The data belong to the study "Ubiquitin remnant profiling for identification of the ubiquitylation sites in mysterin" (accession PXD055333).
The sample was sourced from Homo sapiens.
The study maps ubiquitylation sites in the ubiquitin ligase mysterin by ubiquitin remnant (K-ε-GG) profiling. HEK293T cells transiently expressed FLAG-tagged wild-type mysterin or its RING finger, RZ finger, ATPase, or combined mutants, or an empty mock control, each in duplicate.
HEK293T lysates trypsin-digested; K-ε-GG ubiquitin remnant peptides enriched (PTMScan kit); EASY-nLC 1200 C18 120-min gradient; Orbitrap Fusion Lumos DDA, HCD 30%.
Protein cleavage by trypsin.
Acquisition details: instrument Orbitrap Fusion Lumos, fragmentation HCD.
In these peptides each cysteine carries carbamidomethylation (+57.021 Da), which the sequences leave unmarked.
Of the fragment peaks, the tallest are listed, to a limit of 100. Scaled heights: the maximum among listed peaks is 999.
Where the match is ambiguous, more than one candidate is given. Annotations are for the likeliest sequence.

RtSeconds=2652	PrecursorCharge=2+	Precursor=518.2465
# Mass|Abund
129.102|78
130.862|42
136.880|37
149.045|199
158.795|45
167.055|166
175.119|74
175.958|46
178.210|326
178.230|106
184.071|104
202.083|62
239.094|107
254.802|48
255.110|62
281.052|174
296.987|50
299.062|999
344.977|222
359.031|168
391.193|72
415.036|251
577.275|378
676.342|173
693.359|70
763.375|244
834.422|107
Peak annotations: {"175.12": "y1 +R", "391.19": "y3 +SE", "577.28": "y4 +W", "676.34": "y5 +V", "763.38": "y6 +S", "834.42": "y7 +A", "202.08": "b3 +GGS", "184.07": "b3-H2O", "255.11": "b4-H2O"}
Proposed sequence: GGSASVWSER, 0.99
Precursor error: +0.3 ppm; Backbone bonds with an ion: 6 of 9; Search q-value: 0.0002; Source protein: Aldehyde dehydrogenase family 16 member A1 (ALDH16A1, Q8IZ83); Residues: 425-434; Order not fixed by the main ion series: G1-S3, S8-E9